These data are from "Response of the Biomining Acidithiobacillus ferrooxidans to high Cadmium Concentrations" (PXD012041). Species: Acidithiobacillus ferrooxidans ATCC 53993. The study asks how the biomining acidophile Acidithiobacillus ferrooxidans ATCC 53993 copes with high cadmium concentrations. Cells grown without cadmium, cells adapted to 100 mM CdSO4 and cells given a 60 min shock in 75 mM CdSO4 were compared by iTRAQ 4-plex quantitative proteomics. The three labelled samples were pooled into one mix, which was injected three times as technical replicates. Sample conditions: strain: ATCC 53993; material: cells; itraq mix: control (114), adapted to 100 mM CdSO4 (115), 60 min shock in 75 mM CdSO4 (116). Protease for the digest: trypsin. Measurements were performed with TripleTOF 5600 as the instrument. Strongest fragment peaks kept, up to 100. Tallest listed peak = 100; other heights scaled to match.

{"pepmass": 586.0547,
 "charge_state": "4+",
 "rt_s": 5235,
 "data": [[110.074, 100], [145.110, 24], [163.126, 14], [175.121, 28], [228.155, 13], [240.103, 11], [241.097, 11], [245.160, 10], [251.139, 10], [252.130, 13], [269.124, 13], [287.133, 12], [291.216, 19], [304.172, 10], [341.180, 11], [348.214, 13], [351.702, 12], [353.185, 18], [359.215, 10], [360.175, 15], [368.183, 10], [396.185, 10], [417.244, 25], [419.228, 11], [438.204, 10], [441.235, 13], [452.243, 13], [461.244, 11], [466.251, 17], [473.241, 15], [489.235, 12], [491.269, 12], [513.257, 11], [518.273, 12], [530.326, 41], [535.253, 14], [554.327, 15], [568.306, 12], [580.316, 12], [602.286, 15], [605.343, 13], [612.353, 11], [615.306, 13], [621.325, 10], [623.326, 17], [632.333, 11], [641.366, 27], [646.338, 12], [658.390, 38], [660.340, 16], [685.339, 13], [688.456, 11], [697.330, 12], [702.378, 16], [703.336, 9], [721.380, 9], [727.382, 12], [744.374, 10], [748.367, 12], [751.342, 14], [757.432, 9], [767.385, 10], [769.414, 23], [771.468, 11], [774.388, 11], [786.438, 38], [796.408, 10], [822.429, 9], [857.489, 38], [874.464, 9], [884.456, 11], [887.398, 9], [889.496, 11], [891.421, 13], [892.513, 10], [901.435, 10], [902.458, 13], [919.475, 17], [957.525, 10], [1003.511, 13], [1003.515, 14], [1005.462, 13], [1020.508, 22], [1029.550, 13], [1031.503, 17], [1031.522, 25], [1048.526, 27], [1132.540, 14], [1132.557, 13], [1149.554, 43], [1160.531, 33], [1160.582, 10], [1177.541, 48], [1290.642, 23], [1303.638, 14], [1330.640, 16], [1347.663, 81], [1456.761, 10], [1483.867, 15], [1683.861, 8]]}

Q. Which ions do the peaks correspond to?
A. y(1) at 175.121; y(3) at 417.244; y(4) at 530.326; y(5) at 658.390; y(6) at 786.438; y(7) at 857.489; b(6) at 919.475; b(7) at 1048.526; b(9) at 1290.642; b(10) at 1347.663; b(13) at 1683.861; y(2)-NH3 at 287.133; y(5)-NH3 at 641.366; y(6)-NH3 at 769.414; y(13)-H2O++ at 767.385; b(4)-NH3 at 702.378; b(6)-NH3 at 902.458; b(7)-NH3 at 1031.503; b(8)-NH3 at 1160.531; b(10)-NH3 at 1330.640; whole tag at 145.110

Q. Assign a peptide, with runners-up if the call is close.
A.
#1 [iTRAQ4plex]-FRRDAEEELGHAQQLIER (prob. 99%)